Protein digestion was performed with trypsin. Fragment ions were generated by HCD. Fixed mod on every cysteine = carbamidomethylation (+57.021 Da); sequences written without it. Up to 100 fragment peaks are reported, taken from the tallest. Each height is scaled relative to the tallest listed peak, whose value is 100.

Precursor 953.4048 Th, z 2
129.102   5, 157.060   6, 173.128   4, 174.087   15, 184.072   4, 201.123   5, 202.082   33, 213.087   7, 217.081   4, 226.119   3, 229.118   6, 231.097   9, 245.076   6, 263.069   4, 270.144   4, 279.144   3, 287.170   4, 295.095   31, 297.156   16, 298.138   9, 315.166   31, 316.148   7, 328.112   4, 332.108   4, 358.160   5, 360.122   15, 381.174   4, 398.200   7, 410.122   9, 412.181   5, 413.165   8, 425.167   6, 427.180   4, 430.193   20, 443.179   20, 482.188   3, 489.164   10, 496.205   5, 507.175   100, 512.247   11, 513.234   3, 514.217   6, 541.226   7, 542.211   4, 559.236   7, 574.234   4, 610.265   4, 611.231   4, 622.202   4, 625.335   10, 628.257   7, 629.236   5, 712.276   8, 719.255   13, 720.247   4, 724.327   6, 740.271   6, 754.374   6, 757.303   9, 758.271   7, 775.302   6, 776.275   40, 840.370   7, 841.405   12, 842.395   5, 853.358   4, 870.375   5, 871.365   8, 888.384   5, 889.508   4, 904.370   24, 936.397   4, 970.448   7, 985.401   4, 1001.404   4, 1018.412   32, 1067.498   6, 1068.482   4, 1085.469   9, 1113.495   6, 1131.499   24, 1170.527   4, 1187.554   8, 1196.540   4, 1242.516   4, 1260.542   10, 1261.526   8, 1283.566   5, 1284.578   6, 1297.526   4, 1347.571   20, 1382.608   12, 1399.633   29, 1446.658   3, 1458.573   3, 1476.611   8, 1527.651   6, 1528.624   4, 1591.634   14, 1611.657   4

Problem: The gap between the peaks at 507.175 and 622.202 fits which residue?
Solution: A residue mass of 115.027, that of aspartate (D), matches the observed gap of 115.027.

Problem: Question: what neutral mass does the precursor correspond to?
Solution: 1904.795 Da, from (m/z − 1.00728) × 2.

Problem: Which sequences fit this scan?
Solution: {"NSLDESELNKGPDPDM[Oxidation]E": "99%"}

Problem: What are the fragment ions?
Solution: 507.175 (y(4)), 776.275 (y(7)), 202.082 (b(2)), 1018.412 (y(9)), 295.095 (y(2)), 315.166 (b(3)), 1399.633 (b(13)), 904.370 (y(8)), 1131.499 (y(10)), 430.193 (b(4)), 443.179 (y(4)-CH4SO), 1347.571 (y(12)), 297.156 (b(3)-H2O), 174.087 (a(2)), 360.122 (int PDM[Oxidation]), 1591.634 (y(14)), 719.255 (y(6)), 1382.608 (b(13)-NH3), 1260.542 (y(11)), 489.164 (y(4)-H2O), 298.138 (b(3)-NH3), 757.303 (b(7)-H2O), 410.122 (y(3)), 231.097 (y(2)-CH4SO), 1476.611 (y(13)), 712.276 (y(7)-CH4SO), 1187.554 (b(11)), 871.365 (b(8)-NH3), 413.165 (b(4)-NH3), 559.236 (b(5)), 398.200 (int KGPD), 628.257 (b(6)-H2O), 213.087 (int PD), 840.370 (y(8)-CH4SO), 541.226 (b(5)-H2O), 316.148 (int SLD), 775.302 (b(7)), 229.118 (int LD), 1527.651 (y(14)-CH4SO), 1113.495 (b(10)-NH3), 245.076 (int DE), 1067.498 (y(10)-CH4SO), 1284.578 (y(12)-CH4SO M+1), 425.167 (int PDPD), 412.181 (b(4)-H2O), 1283.566 (y(12)-CH4SO), 629.236 (b(6)-NH3), 870.375 (b(8)-H2O), 358.160 (int LDE), 201.123 (int SL), 217.081 (int ES), 622.202 (y(5)), 184.072 (b(2)-H2O), 263.069 (int DM[Oxidation]), 332.108 (int DES), 173.128 (int SL-CO), 1170.527 (b(11)-NH3), 1196.540 (y(11)-CH4SO), 985.401 (b(9)-NH3), 287.170 (a(3)), 542.211 (b(5)-NH3), 328.112 (int DPD)

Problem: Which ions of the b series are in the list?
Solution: b2, b3, b4, b5, b7, b11 and b13.

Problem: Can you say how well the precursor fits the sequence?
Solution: The deviation from the calculated m/z of 953.4046 is +0.3 ppm.

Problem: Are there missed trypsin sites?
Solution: 1 missed: after K10.

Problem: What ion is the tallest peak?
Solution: m/z 507.175 is due to y(4), that is, the last 4 residues (PDME), charge 1+.